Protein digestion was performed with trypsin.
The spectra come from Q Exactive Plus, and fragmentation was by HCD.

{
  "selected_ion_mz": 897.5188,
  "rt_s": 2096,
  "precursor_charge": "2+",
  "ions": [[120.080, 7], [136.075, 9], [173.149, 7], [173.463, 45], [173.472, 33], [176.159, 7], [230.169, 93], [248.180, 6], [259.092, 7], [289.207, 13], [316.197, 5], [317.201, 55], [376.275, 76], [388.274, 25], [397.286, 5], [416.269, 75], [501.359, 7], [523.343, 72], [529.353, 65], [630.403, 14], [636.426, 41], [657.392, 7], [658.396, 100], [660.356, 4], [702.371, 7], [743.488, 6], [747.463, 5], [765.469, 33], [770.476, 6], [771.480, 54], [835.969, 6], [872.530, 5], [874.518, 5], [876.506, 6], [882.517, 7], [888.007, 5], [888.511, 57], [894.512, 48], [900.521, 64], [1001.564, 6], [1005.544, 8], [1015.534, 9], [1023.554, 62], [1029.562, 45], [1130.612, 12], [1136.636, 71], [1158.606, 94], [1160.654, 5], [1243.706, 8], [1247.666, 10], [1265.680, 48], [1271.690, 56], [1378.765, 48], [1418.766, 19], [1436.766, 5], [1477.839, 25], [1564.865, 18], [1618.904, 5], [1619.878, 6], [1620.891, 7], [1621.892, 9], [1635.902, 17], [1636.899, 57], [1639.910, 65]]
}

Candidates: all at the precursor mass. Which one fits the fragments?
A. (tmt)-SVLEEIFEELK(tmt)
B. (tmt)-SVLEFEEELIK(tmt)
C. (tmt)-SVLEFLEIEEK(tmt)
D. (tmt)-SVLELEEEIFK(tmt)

D, peptide (tmt)-SVLELEEEIFK(tmt). Match counts for b and y ions: 12 for A, 10 for B, 11 for C and 20 for D.

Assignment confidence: near certain
What each peak is:
ion	m/z
F immonium	120.080
whole tag	230.169
EE internal	259.092
a1	289.207
b1	317.201
y1	376.275
a2	388.274
b2	416.269
a3	501.359
y2	523.343
b3	529.353
a4	630.403
y3	636.426
b4	658.396
a5	743.488
y4-18	747.463
y4	765.469
b5	771.480
a6	872.530
y5-18	876.506
b6-18	882.517
p-18^2	888.511
y5	894.512
b6	900.521
a7	1001.564
y6-18	1005.544
y6	1023.554
b7	1029.562
a8	1130.612
y7	1136.636
b8	1158.606
y8-18	1247.666
y8	1265.680
b9	1271.690
y9	1378.765
b10	1418.766
y10	1477.839